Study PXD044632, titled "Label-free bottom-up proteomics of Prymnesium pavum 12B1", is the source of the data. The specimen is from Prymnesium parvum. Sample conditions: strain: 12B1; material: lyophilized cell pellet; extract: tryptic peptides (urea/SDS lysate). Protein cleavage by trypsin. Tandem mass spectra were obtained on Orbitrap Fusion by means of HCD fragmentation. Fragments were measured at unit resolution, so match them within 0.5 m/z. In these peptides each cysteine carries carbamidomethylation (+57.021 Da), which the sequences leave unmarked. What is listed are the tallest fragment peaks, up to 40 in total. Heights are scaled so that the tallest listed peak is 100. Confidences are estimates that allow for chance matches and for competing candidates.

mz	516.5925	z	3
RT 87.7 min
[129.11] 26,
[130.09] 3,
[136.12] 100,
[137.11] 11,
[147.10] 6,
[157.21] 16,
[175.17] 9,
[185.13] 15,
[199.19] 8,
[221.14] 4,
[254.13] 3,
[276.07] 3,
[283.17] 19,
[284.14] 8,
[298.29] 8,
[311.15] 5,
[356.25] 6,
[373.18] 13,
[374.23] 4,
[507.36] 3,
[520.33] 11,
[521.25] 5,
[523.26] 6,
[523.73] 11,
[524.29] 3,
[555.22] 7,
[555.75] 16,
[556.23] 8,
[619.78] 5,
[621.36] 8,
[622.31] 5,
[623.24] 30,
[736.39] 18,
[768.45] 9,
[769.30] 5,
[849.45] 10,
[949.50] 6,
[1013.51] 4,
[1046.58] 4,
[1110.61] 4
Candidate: YFKPPM(+15.99)FTFPTR
Confidence: confident
PTMs: oxidation on M6
Formula: C76H106N16O17S
Calculated monoisotopic mass: 1546.7643 Da
Intensity explained: 50%
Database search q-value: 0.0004
Species: Prymnesium parvum
Precursor neutral mass: 1546.756 Da
Order taken from the database: Y1-F2, P4-M6
Peak labels: {"y1+ +R": 175.17, "y2+ +T": 276.07, "y3+ +P": 373.18, "y4+ +F": 520.33, "y5+ +T": 621.36, "y6+ +F": 768.45, "y9++ +PPM(+15.99)": 555.75, "b2+ +YF": 311.15, "y1-H2O+": 157.21, "y3-NH3+": 356.25, "a2+": 283.17, "imm(Y)": 136.12, "y3+ 13C": 374.23, "y6+ 13C": 769.30}